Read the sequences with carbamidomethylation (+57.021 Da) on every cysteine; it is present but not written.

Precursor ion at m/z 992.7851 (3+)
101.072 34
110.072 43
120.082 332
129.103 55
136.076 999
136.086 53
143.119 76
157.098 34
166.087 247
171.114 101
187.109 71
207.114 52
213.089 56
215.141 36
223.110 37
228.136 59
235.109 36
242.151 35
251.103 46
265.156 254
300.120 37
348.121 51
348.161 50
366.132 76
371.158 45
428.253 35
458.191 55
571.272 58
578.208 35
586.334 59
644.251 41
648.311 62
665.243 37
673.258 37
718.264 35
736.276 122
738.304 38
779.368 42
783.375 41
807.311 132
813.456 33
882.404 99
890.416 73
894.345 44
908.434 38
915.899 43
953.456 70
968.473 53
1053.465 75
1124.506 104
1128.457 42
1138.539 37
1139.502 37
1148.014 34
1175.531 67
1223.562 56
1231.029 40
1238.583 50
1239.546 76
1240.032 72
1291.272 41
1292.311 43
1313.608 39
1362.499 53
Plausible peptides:
1. YSDPDSAASSFSM[+15.9949]LLGNAPHLDGQYAVF 90%
PTMs: oxidation on M13; Calculated mass: 2975.3284 Da; Bonds covered: 13 of 27; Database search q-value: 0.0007; Protein's organism: Marchantia polymorpha; Specificity: one end was not made by the enzyme
Fragment ions: 166.087 (y1), 265.156 (y2), 251.103 (b2), 366.132 (b3), 578.208 (b5), 665.243 (b6), 736.276 (b7), 807.311 (b8), 894.345 (b9), 1128.457 (b11), 1362.499 (b13), 1175.531 (b23^2+), 1239.546 (b24^2+), 1313.608 (y12-H2O), 348.121 (b3-H2O), 718.264 (b7-H2O), 1231.029 (b24-NH3^2+), 223.110 (a2), 143.119 (internal-LG-CO), 171.114 (internal-LG), 207.114 (internal-SF-CO), 213.089 (internal-DP), 235.109 (internal-SF), 300.120 (internal-SDP), 348.161 (internal-SM[+15.9949]L), 371.158 (internal-PDSA), 648.311 (internal-PHLDGQ), 101.072 (Q immonium), 110.072 (H immonium), 120.082 (F immonium), 136.076 (Y immonium)

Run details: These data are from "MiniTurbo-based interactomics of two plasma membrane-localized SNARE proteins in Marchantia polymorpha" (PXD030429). The analysed material came from Marchantia polymorpha. Digest: trypsin. These are HCD spectra acquired on Q Exactive.